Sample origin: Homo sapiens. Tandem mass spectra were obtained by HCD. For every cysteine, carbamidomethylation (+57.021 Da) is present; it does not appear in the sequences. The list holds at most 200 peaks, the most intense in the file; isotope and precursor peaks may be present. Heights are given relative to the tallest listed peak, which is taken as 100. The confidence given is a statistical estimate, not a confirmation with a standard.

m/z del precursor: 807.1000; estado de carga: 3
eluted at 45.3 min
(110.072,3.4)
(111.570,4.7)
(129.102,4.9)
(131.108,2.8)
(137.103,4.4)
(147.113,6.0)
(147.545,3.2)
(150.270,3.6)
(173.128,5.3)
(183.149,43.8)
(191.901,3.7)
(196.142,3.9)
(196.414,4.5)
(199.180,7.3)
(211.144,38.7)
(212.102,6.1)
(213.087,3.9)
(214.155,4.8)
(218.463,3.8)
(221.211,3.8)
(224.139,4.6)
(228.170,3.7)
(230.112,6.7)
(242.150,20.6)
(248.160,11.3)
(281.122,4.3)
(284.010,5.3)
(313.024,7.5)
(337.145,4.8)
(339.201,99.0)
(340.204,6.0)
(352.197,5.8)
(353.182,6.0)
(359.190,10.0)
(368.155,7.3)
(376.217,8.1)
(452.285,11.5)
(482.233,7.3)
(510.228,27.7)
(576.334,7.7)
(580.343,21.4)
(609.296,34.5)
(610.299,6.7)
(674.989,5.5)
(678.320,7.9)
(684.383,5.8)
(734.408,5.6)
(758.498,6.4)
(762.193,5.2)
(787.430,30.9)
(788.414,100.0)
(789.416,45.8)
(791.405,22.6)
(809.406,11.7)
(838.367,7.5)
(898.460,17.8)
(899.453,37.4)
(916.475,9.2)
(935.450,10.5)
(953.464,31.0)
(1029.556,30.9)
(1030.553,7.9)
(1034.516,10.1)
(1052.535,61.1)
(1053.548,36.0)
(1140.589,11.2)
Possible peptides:
* SADHVVSISGVPLQLQPN(deam)SIQTK (prob. 95%)
Formula: C105H175N29O36; Precursor mass error: +1.1 ppm; Intensity explained: 84%; From protein: Natural killer cell receptor 2B4 (CD244, Q9BZW8); Precursor neutral mass: 2418.278 Da
Fragment ions:
110.072	Imm-H
129.102	y1-18
147.113	y1
183.149	internal PL-28
211.144	internal PL
212.102	internal QT-18
213.087	internal PN(deam)
214.155	internal LQ-28
230.112	internal QT
242.150	internal LQ
248.160	y2
339.201	internal PLQ
340.204	internal PLQ+i
359.190	y3-17
376.217	y3
452.285	internal PLQL
482.233	a5
510.228	b5
576.334	y5
580.343	internal PLQLQ
609.296	b6
610.299	b6+i
678.320	b7-18
684.383	y12(2+)
788.414	y7
789.416	y7+i
791.405	b8-18
809.406	b8
898.460	y8-18
899.453	y8-17
916.475	y8
935.450	b10-18
953.464	b10
1029.556	y9
1030.553	y9+i
1034.516	b11-18
1052.535	b11
1053.548	b11+i
1140.589	y10-17